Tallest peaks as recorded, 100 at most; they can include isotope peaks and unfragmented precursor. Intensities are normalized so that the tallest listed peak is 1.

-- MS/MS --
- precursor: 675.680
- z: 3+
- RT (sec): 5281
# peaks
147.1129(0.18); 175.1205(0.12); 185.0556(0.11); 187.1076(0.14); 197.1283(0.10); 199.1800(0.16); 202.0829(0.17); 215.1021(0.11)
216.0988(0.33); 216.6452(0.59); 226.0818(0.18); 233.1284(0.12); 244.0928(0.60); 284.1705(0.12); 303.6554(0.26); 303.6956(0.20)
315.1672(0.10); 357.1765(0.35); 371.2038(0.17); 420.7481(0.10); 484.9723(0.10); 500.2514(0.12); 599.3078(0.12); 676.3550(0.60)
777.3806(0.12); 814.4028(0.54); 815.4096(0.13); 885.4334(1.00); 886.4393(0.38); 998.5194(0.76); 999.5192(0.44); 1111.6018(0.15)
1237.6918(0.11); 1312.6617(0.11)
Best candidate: NEDQLLSNIIASQVESHK
Chance of being right: 0.99
PTMs: none
Elemental formula: C85H141N25O32
Bond coverage: 11 of 17
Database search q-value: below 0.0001
From protein: tRNA N6-adenosine threonylcarbamoyltransferase (tsaD, Q8DVT0)
Measured neutral mass: 2024.018 Da
Stretches of unproven order: N1-E2, D3-L6, S7-N8, S12-Q13
Marked peaks: 147.1129 is y1, 202.0829 is int(SN), 216.0988 is a2, 226.0818 is b2-H2O, 244.0928 is b2, 284.1705 is y2, 315.1672 is int(LSN), 357.1765 is int(DQL), 371.2038 is y3, 500.2514 is y4, 599.3078 is y5, 814.4028 is y7, 815.4096 is y7+i, 885.4334 is y8, 886.4393 is y8+i, 998.5194 is y9, 999.5192 is y9+i, 1111.6018 is y10, 1312.6617 is y12

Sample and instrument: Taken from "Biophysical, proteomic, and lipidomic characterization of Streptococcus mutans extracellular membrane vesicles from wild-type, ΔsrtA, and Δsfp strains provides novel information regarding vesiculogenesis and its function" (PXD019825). Sample species: Streptococcus mutans serotype C. The protease here was trypsin. The measurements were made on Q Exactive HF.